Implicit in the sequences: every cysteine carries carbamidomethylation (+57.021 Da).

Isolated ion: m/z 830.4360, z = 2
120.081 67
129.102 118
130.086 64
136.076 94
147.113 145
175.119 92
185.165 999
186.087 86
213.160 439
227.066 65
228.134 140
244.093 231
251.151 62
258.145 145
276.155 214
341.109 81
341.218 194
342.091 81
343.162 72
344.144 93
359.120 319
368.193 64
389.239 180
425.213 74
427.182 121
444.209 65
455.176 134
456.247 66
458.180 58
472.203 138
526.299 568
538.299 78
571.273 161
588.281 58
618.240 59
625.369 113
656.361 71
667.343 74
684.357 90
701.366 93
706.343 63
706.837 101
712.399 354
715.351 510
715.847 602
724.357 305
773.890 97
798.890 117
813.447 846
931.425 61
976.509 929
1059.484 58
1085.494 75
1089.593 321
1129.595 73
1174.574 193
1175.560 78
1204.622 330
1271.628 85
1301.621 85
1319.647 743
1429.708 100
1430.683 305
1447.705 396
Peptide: LVQDDLYTSVHIEK, probability 99%
Elemental formula: C74H118N18O25; Monoisotopic mass: 1658.8516 Da; Bonds covered: 13 of 13; Precursor neutral mass: 1658.857 Da; Order taken from the database: none
Identified fragments:
129.102: y1-H2O
130.086: y1-NH3
136.076: Imm-Y
147.113: y1
185.165: a2
213.160: b2
228.134: internal VQ
244.093: internal QD
251.151: internal HI
258.145: y2-H2O
276.155: y2
341.218: b3
343.162: internal VQD
344.144: internal DDL
359.120: internal QDD
389.239: y3
425.213: internal TSVH
456.247: b4
472.203: internal QDDL
526.299: y4
571.273: b5
625.369: y5
656.361: a6
684.357: b6
712.399: y6
715.351: y12-H2O++
715.847: y12-NH3++
724.357: y12++
773.890: y13++
813.447: y7
976.509: y8
1089.593: y9
1204.622: y10
1271.628: b11
1319.647: y11
1429.708: y12-H2O
1430.683: y12-NH3
1447.705: y12

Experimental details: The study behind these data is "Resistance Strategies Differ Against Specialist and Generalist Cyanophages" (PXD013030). Sample details: organism: Synechococcus; treatment: cyanophage infection. Proteins were proteolysed with trypsin. Fragment spectra were generated by HCD and measured on Q Exactive.